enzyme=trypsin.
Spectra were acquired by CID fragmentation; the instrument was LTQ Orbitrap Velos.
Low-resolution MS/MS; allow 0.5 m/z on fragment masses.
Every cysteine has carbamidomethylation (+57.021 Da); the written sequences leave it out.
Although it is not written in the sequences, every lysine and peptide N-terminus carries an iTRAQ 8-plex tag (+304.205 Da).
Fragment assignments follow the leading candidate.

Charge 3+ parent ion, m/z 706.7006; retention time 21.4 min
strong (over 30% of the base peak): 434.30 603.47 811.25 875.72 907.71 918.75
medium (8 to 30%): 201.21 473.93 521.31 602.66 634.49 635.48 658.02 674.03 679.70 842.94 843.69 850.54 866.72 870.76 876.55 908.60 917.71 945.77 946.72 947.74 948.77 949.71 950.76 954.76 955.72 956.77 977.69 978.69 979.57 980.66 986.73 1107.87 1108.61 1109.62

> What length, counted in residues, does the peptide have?
13 residues long.

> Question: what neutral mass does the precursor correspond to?
2117.080 Da, calculated as (m/z − 1.00728) × 3.

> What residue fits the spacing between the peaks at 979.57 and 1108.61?
The distance between the peaks is 129.04, which fits the residue mass of glutamate (E), 129.04.

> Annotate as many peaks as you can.
434.30 [b1]; 521.31 [b2]; 634.49 [b3]; 635.48 [b3 isotope]; 842.94 [y12^2+]; 850.54 [b5]; 870.76 [b10^2+]; 979.57 [b6]; 980.66 [b6 isotope]; 1108.61 [b7]; 1109.62 [b7 isotope]

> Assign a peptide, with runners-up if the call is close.
ESLSEEEAQKM[Oxidation]GR 99%

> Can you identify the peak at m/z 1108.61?
What appears at m/z 1108.61 is b7, namely the first 7 residues (ESLSEEE), charge 1+.

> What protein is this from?
Arsenite-resistance protein 2 (Srrt, A0A8I6AM26, Rattus norvegicus), residues 677 to 689.

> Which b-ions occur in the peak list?
b1, b2, b3, b5, b6, b7 and b10.